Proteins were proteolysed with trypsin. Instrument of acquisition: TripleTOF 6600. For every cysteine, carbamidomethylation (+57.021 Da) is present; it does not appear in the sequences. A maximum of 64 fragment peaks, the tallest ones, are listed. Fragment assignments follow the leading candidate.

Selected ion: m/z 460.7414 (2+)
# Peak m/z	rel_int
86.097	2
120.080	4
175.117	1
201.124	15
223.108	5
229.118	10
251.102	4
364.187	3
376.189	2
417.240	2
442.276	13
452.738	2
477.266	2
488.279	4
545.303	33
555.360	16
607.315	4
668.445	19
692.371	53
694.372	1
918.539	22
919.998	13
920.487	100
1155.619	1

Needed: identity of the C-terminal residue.
Arginine, R.

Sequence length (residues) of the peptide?
8 residues.

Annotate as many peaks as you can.
y1+ +R 175.117, y3+ +IE 417.240, y4+ +A 488.279, y5+ +G 545.303, y6+ +F 692.371, b2+ +DL 229.118, b3+ +F 376.189, a2+ 201.124, parent+ 920.487, immonium L/I 86.097, immonium F 120.080

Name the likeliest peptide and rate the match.
- DLFGAIER: 90%